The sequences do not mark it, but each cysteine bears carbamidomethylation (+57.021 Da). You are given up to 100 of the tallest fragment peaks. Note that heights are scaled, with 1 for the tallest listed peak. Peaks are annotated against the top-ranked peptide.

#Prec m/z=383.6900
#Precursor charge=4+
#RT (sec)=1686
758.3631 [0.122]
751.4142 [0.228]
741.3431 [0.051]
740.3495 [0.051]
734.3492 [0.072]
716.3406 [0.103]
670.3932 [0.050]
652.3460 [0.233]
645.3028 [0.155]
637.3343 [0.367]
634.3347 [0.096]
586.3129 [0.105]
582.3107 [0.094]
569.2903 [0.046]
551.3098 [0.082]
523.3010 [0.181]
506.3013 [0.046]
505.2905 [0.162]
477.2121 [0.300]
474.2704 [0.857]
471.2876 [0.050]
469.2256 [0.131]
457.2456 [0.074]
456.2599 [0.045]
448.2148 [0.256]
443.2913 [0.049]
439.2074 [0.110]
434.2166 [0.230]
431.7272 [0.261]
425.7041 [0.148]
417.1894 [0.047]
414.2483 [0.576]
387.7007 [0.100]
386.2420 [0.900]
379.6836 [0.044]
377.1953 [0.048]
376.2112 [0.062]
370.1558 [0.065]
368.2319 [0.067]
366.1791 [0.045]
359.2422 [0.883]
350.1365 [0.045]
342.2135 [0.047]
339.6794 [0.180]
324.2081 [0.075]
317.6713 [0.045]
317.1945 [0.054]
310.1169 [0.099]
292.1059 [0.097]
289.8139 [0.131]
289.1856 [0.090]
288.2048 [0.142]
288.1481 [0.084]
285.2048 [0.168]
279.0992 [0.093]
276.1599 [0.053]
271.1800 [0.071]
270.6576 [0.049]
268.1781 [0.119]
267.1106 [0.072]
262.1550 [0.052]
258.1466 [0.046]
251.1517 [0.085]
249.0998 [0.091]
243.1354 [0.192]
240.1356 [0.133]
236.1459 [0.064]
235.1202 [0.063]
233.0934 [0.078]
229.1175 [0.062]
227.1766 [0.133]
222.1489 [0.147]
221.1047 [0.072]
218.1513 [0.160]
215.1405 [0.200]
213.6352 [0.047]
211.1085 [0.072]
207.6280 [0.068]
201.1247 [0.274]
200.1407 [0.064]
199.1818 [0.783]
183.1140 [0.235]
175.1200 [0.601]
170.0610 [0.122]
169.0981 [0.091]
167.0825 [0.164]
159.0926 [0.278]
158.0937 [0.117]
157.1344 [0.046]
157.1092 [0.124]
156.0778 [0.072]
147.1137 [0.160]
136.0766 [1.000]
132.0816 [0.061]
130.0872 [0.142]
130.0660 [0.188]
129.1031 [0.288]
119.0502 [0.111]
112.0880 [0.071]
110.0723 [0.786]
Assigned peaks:
175.1200  y1 +R
288.2048  y2 +L
359.2422  y3 +A
474.2704  y4 +D
637.3343  y5 +Y
387.7007  y6^2 +H
285.2048  b2 +RK
471.2876  b3 +W
236.1459  b3^2
586.3129  b4 +D
758.3631  b6 +GD
379.6836  b6^2
448.2148  b7^2 +H
157.1092  y1-18
158.0937  y1-17
271.1800  y2-17
342.2135  y3-17
456.2599  y4-18
457.2456  y4-17
268.1781  b2-17
569.2903  b4-17
740.3495  b6-18
741.3431  b6-17
439.2074  b7-18^2
443.2913  a3
310.1169  int. GDH
350.1365  int. YDA
110.0723  imm(H)
112.0880  imm(R-17)
136.0766  imm(Y)
159.0926  imm(W)
Best match: RKWDGDHYDALR
Certainty: fairly high
Explained intensity: 41%
Bond coverage: 9 of 11
Taxon: Homo sapiens
Neutral mass: 1530.731 Da
Order not fixed by the main ion series: R1-K2, G5-D6

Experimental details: The sample originates from Homo sapiens. Digested with trypsin. Which fragmentation method? HCD.